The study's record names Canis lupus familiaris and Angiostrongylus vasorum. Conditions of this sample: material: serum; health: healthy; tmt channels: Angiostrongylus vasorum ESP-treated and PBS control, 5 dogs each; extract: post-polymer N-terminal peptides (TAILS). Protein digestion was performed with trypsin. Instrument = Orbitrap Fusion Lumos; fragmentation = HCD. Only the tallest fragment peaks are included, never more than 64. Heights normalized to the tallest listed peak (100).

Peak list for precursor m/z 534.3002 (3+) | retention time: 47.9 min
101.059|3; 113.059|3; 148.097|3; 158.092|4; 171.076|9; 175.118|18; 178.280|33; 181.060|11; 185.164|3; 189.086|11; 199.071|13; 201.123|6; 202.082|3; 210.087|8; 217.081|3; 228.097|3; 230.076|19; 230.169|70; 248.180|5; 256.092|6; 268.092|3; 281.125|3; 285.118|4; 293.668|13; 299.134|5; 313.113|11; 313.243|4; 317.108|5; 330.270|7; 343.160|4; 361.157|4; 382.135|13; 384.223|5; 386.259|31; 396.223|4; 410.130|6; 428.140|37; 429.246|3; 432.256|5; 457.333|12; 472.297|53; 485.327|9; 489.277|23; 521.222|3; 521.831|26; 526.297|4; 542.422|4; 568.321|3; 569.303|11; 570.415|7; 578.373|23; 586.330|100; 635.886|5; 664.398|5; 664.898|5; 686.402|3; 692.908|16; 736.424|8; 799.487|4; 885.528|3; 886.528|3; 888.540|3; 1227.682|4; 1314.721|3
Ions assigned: 175.118: y1 | 432.256: y4 | 489.277: y5 | 586.330: y6 | 293.668: y6++ | 472.297: y7++ | 521.831: y8++ | 578.373: y9++ | 635.886: y10++ | 664.398: y11++ | 692.908: y12++ | 736.424: y13++ | 217.081: b2 | 158.092: y1-NH3 | 568.321: y6-H2O | 569.303: y6-NH3 | 199.071: b2-H2O | 256.092: b3-H2O | 313.113: b4-H2O | 428.140: b5-H2O | 189.086: a2 | 201.123: SL internal | 202.082: SGG internal | 230.076: GGD internal | 299.134: PGGS internal | 317.108: SGGD internal | 343.160: GGDL internal | 457.333: VK(+229.16) internal | 570.415: LVK(+229.16) internal | 230.169: intact tag | 664.898: y11++ isotope
Putative peptide: (+42.01)-SSGGDLVK(+229.16)PGGSLR
ID confidence: very strong, 99%
Elemental formula: C65[13C]4H118N19[15N]O23
Theoretical neutral mass: 1599.8783 Da
Error: +0.3 ppm
Share of listed intensity explained: 71%
Backbone bonds with an ion: 11 of 13
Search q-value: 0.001
Measured neutral mass: 1599.879 Da